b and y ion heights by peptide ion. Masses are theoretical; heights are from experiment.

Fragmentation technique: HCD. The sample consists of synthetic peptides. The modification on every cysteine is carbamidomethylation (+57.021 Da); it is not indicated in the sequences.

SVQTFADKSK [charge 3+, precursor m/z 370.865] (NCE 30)
147.113	36	y1
187.108	41	b2
234.145	50	y2
274.656	9	y5 2+
315.166	15	b3
348.190	28	y6 2+
362.240	55	y3
398.714	7	y7 2+
416.214	3	b4
462.743	2	y8 2+
477.267	53	y4
512.277	2	y9 2+
548.304	100	y5
695.372	61	y6
796.420	22	y7

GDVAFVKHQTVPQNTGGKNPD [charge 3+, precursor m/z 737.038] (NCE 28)
173.056	3	b2
231.098	66	y2
272.124	22	b3
343.161	16	b4
345.140	9	y3
465.717	3	y9 2+
473.235	3	y4
490.230	12	b5
491.759	5	b9 2+
514.244	100	y10 2+
530.257	3	y5
542.283	19	b10 2+
563.778	3	y11 2+
587.278	11	y6
589.298	7	b6
591.817	27	b11 2+
640.343	3	b12 2+
688.326	11	y7
704.373	4	b13 2+
746.861	3	y14 2+
761.394	4	b14 2+
802.369	14	y8
810.908	5	y15 2+
811.918	3	b15 2+
854.452	3	b8
860.442	4	y16 2+
868.939	3	b17 2+
930.428	4	y9
932.987	8	b18 2+
933.977	11	y17 2+
969.495	5	y18 2+
982.510	4	b9
990.008	15	b19 2+
1027.480	54	y10
1083.558	5	b10
1126.549	3	y11
1182.627	41	b11

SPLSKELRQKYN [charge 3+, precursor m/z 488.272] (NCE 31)
133.061	18	y1
185.092	29	b2
296.124	9	y2
298.176	9	b3
411.235	29	y6 2+
539.804	24	y8 2+
583.320	100	y9 2+
639.862	88	y10 2+
642.346	9	b6
665.878	9	b11 2+
688.388	12	y11 2+
821.463	6	y6
950.505	6	y7

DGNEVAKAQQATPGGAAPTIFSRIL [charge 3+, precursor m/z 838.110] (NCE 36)
132.102	4	y1
173.056	6	b2
201.147	2	y3 2+
245.186	3	y2
287.099	15	b3
393.193	2	b8 2+
401.287	2	y3
416.141	27	b4
457.222	4	b9 2+
473.790	18	y8 2+
488.319	9	y4
509.308	2	y9 2+
515.210	13	b5
521.252	7	b10 2+
556.770	5	b11 2+
586.247	9	b6
607.294	4	b12 2+
635.388	24	y5
650.375	28	y13 2+
700.898	4	y14 2+
714.342	4	b7
748.472	13	y6
785.379	10	b8
849.519	12	y7
913.437	11	b9
946.572	100	y8
999.560	2	y20 2+
1017.609	21	y9
1041.496	5	b10
1088.646	4	y10
1145.668	8	y11
1202.689	16	y12
1213.581	10	b12
1299.742	47	y13

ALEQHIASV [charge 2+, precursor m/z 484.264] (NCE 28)
118.086	40	y1
185.128	79	b2
205.118	100	y2
276.155	6	y3
290.148	2	b5 2+
314.171	6	b3
346.690	6	b6 2+
382.208	7	b7 2+
389.239	3	y4
392.203	5	y7 2+
425.725	7	b8 2+
442.230	2	b4
448.745	13	y8 2+
526.298	23	y5
579.289	70	b5
654.357	17	y6
692.373	46	b6
763.410	60	b7
783.400	92	y7
850.442	26	b8
896.484	8	y8

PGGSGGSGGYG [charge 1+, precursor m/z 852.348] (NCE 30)
212.103	33	b3
299.135	42	b4
356.156	71	b5
413.178	46	b6
500.210	27	b7
557.231	85	b8
614.253	100	b9
777.316	35	b10

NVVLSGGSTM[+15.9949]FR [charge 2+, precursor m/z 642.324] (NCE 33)
175.119	6	y1
214.119	100	b2
313.187	71	b3
322.187	3	y2
426.271	6	b4
429.692	1	y8 2+
469.223	1	y3
513.303	2	b5
570.270	3	y4
657.302	4	y5
714.324	9	y6
771.345	28	y7
858.377	59	y8
971.461	44	y9
1070.530	27	y10

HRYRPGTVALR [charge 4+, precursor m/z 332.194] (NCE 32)
147.587	1	b2 2+
175.119	58	y1
180.124	2	y3 2+
256.474	4	b6 3+
288.203	59	y2
290.156	3	b7 3+
294.167	4	b2
307.169	10	b4 2+
355.696	3	b5 2+
359.240	100	y3
384.207	24	b6 2+
396.904	1	y10 3+
434.730	33	b7 2+
458.309	9	y4
484.265	6	b8 2+
519.783	2	b9 2+
613.332	2	b4

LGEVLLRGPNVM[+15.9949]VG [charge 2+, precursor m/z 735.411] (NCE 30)
171.113	36	b2
175.108	27	y2
300.155	100	b3
322.143	46	y3
399.224	56	b4
421.212	5	y4
512.308	26	b5
525.309	35	b10 2+
574.843	47	b11 2+
625.392	7	b6
632.307	8	y6
648.361	28	b12 2+
689.329	13	y7
781.493	58	b7
838.515	17	b8
845.430	37	y8
958.514	46	y9
1049.610	38	b10
1071.598	43	y10
1148.679	44	b11
1170.666	13	y11
1295.714	18	b12
1356.730	7	y13

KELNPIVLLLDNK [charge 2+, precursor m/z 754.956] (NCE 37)
147.113	25	y1
258.145	25	b2
261.156	100	y2
348.208	8	b6 2+
371.229	54	b3
376.183	46	y3
397.742	8	b7 2+
454.284	2	b8 2+
485.272	22	b4
489.267	48	y4
512.824	3	y9 2+
582.325	8	b5
602.351	41	y5
695.409	19	b6
715.435	43	y6
794.477	40	b7
814.503	27	y7
907.561	35	b8
927.587	6	y8
1020.645	17	b9
1024.640	51	y9
1133.729	2	b10
1138.683	11	y10
1248.756	3	b11
1251.767	8	y11
1380.810	5	y12

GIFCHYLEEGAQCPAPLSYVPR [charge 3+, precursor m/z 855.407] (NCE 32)
171.113	1	b2
175.119	2	y1
272.172	12	y2
371.240	4	y3
416.240	15	y7 2+
451.758	2	y8 2+
500.285	3	y9 2+
534.303	4	y4
575.255	2	b9 2+
580.300	4	y10 2+
603.766	4	b10 2+
615.271	3	b5
621.336	17	y5
639.285	4	b11 2+
703.314	3	b12 2+
734.420	6	y6
778.334	11	b6
783.329	4	b13 2+
831.472	57	y7
891.418	12	b7
902.509	8	y8
999.562	100	y9
1020.461	12	b8
1149.503	10	b9
1159.593	16	y10
1206.525	10	b10
1277.562	13	b11
1287.651	2	y11
1405.620	8	b12
1565.651	3	b13

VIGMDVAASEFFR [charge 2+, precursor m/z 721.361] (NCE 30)
175.119	5	y1
213.160	31	b2
270.181	41	b3
322.187	3	y2
401.222	2	b4
469.256	7	y3
516.249	10	b5
598.298	5	y4
615.317	3	b6
671.827	2	y12 2+
685.330	23	y5
756.367	39	y6
827.405	71	y7
926.473	29	y8
1041.500	45	y9
1172.541	10	y10
1229.562	100	y11
1342.646	3	y12

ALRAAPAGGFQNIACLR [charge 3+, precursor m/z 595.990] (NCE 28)
175.119	7	y1
288.203	7	y2
290.682	4	b6 2+
341.230	2	b3
354.711	5	b8 2+
383.222	18	b9 2+
437.732	3	y7 2+
448.234	22	y3
456.756	14	b10 2+
483.304	22	b5
519.271	100	y4
520.785	11	b11 2+
577.807	18	b12 2+
632.355	28	y5
634.349	18	b13 2+
651.394	16	b7
652.332	3	y12 2+
669.867	2	b14 2+
708.415	20	b8
746.398	66	y6
765.437	89	b9
874.456	25	y7
912.505	33	b10
1040.564	7	b11
1154.607	8	b12

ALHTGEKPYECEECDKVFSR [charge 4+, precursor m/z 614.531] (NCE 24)
322.187	30	b3
508.288	10	y4
573.576	30	y13 3+
609.299	10	b6
678.296	40	y16 3+
711.979	100	y17 3+
757.665	50	y18 3+
859.861	20	y13 2+